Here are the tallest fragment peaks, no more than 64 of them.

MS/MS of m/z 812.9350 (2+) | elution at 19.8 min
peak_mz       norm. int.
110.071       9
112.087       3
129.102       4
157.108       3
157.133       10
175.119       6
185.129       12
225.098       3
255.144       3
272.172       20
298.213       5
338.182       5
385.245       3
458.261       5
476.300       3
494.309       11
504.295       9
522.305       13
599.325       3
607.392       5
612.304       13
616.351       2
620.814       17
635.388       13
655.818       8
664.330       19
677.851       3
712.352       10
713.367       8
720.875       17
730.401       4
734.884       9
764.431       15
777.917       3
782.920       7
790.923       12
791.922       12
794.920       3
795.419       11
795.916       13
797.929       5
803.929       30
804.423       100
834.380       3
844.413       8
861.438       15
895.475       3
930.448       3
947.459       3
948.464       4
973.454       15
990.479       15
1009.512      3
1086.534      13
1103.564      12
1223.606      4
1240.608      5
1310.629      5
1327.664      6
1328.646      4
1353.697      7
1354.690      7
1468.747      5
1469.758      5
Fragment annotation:
175.119: y1
272.172: y2
616.351: y5
730.401: y6
861.438: y7
990.479: y8
1103.564: y9
620.814: y10++
1327.664: y11
664.330: y11++
720.875: y12++
185.129: b2
298.213: b3
385.245: b4
522.305: b5
635.388: b6
764.431: b7
895.475: b8
1009.512: b9
1353.697: b12
157.108: y1-H2O
255.144: y2-NH3
599.325: y5-NH3
713.367: y6-NH3
844.413: y7-NH3
973.454: y8-NH3
1086.534: y9-NH3
1223.606: y10-NH3
612.304: y10-NH3++
1310.629: y11-NH3
655.818: y11-NH3++
504.295: b5-H2O
157.133: a2
494.309: a5
607.392: a6
803.929: precursor-H2O++
804.423: precursor-NH3++
225.098: int. SH
338.182: int. LSH
110.071: H immonium
112.087: R-NH3 immonium
1354.690: b12 13C
What it could be: {"AILSHLEMNSTRPR": "99%"}
Modified residues: none | Error: +2.4 ppm | Matched intensity: 79% | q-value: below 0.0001 | Protein's organism: Akkermansia muciniphila | Measured neutral mass: 1623.855 Da

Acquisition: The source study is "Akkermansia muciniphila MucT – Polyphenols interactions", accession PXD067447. The material is from Akkermansia muciniphila ATCC BAA-835. The sample: strain: MucT (ATCC BAA-835); material: cells; medium: basal medium; treatment: vehicle control; time: 12 h. The digesting enzyme was trypsin. Instrument and fragmentation method: Orbitrap Exploris 480, HCD.